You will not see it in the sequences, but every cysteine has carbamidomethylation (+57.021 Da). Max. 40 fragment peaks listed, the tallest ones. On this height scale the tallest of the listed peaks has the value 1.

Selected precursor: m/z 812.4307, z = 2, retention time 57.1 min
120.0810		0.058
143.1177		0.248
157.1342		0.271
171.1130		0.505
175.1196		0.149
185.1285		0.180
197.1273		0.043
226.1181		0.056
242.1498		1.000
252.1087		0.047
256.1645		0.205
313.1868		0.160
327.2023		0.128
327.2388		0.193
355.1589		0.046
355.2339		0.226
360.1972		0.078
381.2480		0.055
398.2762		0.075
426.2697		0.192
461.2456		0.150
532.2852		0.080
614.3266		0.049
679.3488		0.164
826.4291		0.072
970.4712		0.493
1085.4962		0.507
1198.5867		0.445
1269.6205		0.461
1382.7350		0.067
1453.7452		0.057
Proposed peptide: AVAIALDGSFFATGQR
Posterior probability: 0.99
Calculated monoisotopic mass: 1622.8417 Da
Explained intensity: 90%
Bond coverage: 12 of 15
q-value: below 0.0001
Species: Caulobacter vibrioides
Neutral mass: 1622.847 Da
Explained peaks:
120.0810 imm F
143.1177 a2
157.1342 internal AI-CO
171.1130 b2
175.1196 y1
185.1285 internal AI
242.1498 b3
256.1645 internal AIA
327.2388 a4
355.2339 b4
360.1972 y3
398.2762 a5
426.2697 b5
461.2456 y4
532.2852 y5
679.3488 y6
826.4291 y7
970.4712 y9
1085.4962 y10
1198.5867 y11
1269.6205 y12
1453.7452 y14

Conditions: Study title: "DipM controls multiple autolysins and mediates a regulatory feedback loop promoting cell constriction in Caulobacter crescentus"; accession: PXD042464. Sample organism: Caulobacter vibrioides. Experimental condition: strain: NA1000 derivative; material: cells; extract: anti-FLAG co-immunoprecipitation after formaldehyde crosslinking. Protein digestion was performed with trypsin. Recorded with HCD fragmentation (instrument: Q Exactive Plus).